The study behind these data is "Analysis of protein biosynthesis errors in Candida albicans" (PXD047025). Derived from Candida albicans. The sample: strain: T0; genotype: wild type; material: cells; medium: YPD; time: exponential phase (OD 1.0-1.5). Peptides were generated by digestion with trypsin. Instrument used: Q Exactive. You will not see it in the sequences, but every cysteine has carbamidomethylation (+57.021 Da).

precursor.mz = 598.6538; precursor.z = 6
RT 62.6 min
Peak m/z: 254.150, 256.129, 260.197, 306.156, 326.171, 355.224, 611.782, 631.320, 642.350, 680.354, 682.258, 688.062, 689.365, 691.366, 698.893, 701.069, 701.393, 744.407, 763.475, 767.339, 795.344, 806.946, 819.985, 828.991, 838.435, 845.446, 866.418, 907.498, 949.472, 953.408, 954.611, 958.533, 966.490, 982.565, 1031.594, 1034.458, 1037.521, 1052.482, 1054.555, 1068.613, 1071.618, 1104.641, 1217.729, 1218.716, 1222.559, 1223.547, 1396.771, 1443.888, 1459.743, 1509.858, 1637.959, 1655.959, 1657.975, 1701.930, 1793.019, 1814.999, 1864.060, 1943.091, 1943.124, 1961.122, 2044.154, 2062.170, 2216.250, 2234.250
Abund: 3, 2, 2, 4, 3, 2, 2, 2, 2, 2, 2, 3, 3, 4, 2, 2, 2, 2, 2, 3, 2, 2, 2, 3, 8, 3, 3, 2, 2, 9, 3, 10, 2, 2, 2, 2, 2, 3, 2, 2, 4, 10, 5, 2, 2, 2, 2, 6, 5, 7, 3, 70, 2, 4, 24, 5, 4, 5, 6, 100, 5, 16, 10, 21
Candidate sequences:
#1 GTLEGHN[+0.9840]GWVTSLATTPAHPDLLLSGSRDKTLIK: 0.80
Fragment annotation: 254.150 -> b3-H2O; 260.197 -> y2; 306.156 -> internal PAH; 326.171 -> internal PDL; 611.782 -> b12-H2O++; 631.320 -> internal PAHPDL; 688.062 -> y19+++; 767.339 -> b8; 819.985 -> y15-NH3++; 953.408 -> b9; 1031.594 -> y19++; 1034.458 -> b10-H2O; 1052.482 -> b10; 1104.641 -> y10; 1217.729 -> y11; 1222.559 -> b12-H2O; 1223.547 -> b12-NH3; 1443.888 -> y13; 1637.959 -> y15-H2O; 1655.959 -> y15; 1793.019 -> y16; 1864.060 -> y17; 1943.091 -> y18-H2O; 1961.122 -> y18; 2044.154 -> y19-H2O; 2062.170 -> y19; 2216.250 -> y21-H2O; 2234.250 -> y21